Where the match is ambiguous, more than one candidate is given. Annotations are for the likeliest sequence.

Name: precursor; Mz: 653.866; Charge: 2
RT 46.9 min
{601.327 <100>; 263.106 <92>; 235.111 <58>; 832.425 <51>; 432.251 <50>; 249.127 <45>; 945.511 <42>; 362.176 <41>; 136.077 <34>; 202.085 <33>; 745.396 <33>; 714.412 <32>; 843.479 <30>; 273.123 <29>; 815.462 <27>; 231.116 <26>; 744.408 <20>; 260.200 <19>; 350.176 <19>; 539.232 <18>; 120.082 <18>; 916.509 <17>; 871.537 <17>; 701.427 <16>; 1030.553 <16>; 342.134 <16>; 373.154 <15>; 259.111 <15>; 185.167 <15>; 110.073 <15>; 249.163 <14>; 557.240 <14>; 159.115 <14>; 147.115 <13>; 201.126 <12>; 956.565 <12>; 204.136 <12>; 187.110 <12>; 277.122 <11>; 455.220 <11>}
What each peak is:
y1+ +K	147.115
y4+ +PTS	432.251
y7+ +GLV	701.427
y9+ +GL	871.537
b2+ +SN	202.085
b3+ +A	273.123
immonium Y	136.077
Proposed sequence: SNAYGLGLVPTSK
Estimated probability: 90%
Runners-up: none found
Elemental formula: C58H95N15O19
Theoretical neutral mass: 1305.6929 Da
Explained intensity: 18%
Cleavages seen: 6 of 12
Apparently also in the isolation window: EFNTTLPEDLK (2+), giving y2+ 260.200, b2+ 277.122, y5+ 601.327, y6+ 714.412, y7+ 815.462, y8+ 916.509, y9+ 1030.553

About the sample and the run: The sample: material: bacterial cells; medium: meat simulation medium; time: exponential growth phase. Cleavage enzyme: trypsin. Precursors were fragmented using HCD; instrument: Q Exactive HF-X.